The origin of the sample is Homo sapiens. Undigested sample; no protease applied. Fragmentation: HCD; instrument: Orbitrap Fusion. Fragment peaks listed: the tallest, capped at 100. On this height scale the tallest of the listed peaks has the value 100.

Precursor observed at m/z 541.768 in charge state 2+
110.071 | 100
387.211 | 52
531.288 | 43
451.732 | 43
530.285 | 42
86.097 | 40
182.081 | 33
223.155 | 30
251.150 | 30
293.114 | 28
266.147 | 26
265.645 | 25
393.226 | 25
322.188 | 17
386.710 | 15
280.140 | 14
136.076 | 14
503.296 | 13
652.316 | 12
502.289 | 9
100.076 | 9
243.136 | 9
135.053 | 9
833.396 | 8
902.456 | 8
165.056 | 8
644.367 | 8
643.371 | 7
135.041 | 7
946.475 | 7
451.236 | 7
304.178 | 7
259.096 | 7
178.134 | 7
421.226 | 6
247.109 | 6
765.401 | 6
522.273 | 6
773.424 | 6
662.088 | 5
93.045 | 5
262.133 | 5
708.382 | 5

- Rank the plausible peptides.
  1. HLAAHIEEY | secure, 99%

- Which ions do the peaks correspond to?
  86.10 Imm-L/I; 110.07 Imm-H; 136.08 Imm-Y; 182.08 y1; 223.16 a2; 243.14 int IE; 251.15 b2; 265.65 b5(2+); 280.14 int AAH; 293.11 y2-H2O; 304.18 b3-H2O; 322.19 b3; 386.71 b7(2+); 393.23 b4; 451.24 b8(2+); 502.29 a5; 530.29 b5; 643.37 b6

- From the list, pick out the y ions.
  y1.